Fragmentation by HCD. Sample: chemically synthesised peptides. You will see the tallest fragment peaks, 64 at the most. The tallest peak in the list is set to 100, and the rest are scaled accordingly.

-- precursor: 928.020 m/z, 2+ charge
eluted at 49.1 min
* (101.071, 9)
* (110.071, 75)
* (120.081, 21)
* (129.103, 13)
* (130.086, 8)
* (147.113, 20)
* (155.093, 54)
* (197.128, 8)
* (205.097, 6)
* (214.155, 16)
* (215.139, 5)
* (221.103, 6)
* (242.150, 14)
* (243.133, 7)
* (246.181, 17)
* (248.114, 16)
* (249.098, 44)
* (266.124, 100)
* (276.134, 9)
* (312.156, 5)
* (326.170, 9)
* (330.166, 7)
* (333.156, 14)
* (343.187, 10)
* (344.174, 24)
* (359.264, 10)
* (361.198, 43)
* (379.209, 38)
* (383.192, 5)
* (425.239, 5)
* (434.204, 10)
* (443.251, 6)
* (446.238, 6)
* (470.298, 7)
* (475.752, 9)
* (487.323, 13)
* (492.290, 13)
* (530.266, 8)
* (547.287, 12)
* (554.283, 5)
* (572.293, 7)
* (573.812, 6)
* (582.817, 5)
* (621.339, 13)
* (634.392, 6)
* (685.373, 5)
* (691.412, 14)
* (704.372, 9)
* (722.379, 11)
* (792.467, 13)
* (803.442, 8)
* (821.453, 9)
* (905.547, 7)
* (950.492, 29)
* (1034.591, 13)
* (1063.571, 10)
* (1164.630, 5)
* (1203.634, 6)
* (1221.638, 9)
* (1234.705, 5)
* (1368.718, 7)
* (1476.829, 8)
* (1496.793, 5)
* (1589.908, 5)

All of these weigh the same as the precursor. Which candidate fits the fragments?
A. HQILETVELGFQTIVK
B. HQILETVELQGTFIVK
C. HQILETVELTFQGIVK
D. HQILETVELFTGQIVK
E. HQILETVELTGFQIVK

E, sequence HQILETVELTGFQIVK.

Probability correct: 99%
Interpreted peaks: 266.124 = b2, 110.071 = imm(H), 249.098 = b2-NH3, 361.198 = b3-H2O, 379.209 = b3, 950.492 = b8, 120.081 = imm(F), 147.113 = y1, 246.181 = y2, 214.155 = int QI-CO, 248.114 = b2-H2O, 691.412 = y6, 242.150 = int QI, 333.156 = int GFQ, 487.323 = y4, 492.290 = b4, 621.339 = b5, 129.103 = y1-H2O, 1034.591 = y9, 792.467 = y7, 722.379 = b6, 434.204 = int TGFQ, 1063.571 = b9, 359.264 = y3, 704.372 = b6-H2O, 1221.638 = b11, 276.134 = int FQ, 101.071 = imm(Q), 821.453 = b7, 475.752 = b8²⁺, 803.442 = b7-H2O, 197.128 = int LT-H2O, 1476.829 = y13, 130.086 = y1-NH3, 1368.718 = b12, 470.298 = y4-NH3, 243.133 = int LE, 905.547 = y8, 330.166 = int ETV, 1203.634 = b11-H2O, 634.392 = y5, 443.251 = int LETV, 573.812 = b10-H2O²⁺, 446.238 = int GFQI, 205.097 = int GF, 1234.705 = y11, 582.817 = b10²⁺, 215.139 = int LT, 1496.793 = b13, 1164.630 = b10, 1589.908 = y14, 312.156 = int ETV-H2O